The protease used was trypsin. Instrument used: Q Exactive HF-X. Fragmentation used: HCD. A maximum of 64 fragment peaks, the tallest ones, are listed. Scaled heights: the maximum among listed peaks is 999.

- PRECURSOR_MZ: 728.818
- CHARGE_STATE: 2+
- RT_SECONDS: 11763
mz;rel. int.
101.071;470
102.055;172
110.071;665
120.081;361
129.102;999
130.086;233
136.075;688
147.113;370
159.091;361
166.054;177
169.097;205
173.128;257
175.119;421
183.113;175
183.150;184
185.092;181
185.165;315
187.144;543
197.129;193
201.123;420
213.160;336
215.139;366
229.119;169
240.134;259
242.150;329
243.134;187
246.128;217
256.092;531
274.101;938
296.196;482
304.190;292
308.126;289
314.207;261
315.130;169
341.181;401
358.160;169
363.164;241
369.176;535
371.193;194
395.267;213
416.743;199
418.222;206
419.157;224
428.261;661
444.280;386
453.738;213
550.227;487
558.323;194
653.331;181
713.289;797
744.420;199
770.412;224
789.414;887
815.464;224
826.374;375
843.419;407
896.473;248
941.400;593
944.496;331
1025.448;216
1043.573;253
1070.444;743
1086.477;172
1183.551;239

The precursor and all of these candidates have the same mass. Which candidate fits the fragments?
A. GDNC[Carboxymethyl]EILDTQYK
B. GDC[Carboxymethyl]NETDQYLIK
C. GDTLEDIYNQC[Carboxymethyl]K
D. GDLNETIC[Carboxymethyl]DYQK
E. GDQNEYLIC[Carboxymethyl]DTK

Option C.

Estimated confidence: 99%
Peak assignments:
  101.071 imm(Q)
  102.055 imm(E)
  129.102 y1-18
  130.086 y1-17
  136.075 imm(Y)
  147.113 y1
  256.092 b3-18
  274.101 b3
  308.126 y2
  358.160 LED internal
  369.176 b4-18
  419.157 y3-17
  550.227 y4
  713.289 y5
  826.374 y6
  941.400 y7
  1070.444 y8